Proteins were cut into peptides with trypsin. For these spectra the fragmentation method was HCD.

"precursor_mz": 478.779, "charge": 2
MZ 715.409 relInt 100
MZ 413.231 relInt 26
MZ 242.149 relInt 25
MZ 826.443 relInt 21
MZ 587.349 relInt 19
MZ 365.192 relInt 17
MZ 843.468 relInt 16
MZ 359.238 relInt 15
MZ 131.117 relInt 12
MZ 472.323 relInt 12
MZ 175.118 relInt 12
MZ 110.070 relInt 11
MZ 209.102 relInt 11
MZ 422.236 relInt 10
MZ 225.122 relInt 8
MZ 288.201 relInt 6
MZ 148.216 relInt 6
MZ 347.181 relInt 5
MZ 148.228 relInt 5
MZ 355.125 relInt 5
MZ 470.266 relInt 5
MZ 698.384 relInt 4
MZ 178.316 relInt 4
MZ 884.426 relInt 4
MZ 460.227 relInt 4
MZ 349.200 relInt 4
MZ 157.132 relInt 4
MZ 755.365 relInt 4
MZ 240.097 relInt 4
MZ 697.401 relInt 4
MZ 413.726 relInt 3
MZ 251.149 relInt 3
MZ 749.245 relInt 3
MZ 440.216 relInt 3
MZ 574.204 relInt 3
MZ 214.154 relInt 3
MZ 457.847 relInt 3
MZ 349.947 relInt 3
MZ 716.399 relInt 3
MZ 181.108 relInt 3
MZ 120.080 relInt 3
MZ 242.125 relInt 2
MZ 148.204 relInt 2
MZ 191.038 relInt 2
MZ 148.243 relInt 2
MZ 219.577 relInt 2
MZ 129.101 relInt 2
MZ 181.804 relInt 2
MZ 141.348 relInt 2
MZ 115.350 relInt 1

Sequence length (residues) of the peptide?
Residue count: 8.

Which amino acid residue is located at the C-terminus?
It is arginine (R).

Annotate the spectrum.
175.118 y1 | 214.154 a2 | 225.122 b2-NH3 | 242.149 b2 | 288.201 y2 | 349.200 y6-H2O++ | 359.238 y3 | 413.231 y7-H2O++ | 413.726 y7-NH3++ | 422.236 y7++ | 470.266 p-NH3++ | 472.323 y4 | 587.349 y5 | 697.401 y6-H2O | 698.384 y6-NH3 | 715.409 y6 | 826.443 y7-NH3 | 843.468 y7

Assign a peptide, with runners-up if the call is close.
1. IQQDLAIR - near certain

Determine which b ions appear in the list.
b2.

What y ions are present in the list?
y1, y2, y3, y4, y5, y6 and y7.

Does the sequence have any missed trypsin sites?
No missed cleavages.

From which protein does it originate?
2-dehydropantoate 2-reductase (Rt10032_c01g0332, A0A511K8I6, Rhodotorula toruloides), residues 394 to 401; the same sequence is also encoded elsewhere (other genes: 3).